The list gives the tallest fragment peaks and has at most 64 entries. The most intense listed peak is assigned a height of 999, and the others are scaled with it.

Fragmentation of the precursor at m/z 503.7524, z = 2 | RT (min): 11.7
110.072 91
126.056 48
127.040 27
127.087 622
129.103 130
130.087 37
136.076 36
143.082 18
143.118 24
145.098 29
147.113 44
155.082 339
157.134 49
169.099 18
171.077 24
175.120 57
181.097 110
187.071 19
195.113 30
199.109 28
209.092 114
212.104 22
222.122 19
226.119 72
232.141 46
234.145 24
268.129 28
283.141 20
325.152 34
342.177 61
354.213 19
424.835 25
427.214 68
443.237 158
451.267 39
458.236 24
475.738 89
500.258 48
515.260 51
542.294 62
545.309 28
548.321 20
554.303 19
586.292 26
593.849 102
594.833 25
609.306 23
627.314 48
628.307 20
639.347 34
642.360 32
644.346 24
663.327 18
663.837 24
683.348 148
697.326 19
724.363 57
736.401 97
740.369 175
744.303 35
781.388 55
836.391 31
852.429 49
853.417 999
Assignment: GPAGPPGGPGDK
Match confidence: probable
Formula: C43H67N13O15 | Precursor mass error: +2.3 ppm | Explained intensity: 31% | Taxon: Homo sapiens | Stretches of unproven order: G1-P2, P6-D11
Fragment ions: 127.087: a_2 | 129.103: y_1-H2O | 130.087: y_1-NH3 | 147.113: y_1 | 155.082: b_2 | 212.104: int PGG | 226.119: b_3 | 283.141: b_4 | 609.306: y_7-H2O | 627.314: y_7 | 724.363: y_8 | 781.388: y_9 | 852.429: y_10

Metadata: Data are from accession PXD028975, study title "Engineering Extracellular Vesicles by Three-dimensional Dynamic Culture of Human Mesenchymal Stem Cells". Species: Homo sapiens. The sample: strain: primary bone marrow mesenchymal stem cells; material: extracellular vesicles from conditioned medium; treatment: 3D dynamic aggregate culture; medium: alpha-MEM with 10% EV-depleted fetal bovine serum; extract: PEG precipitation, S-trap digest, high pH reversed-phase fractionation. Digestion: trypsin. Analysis was carried out on Q Exactive HF.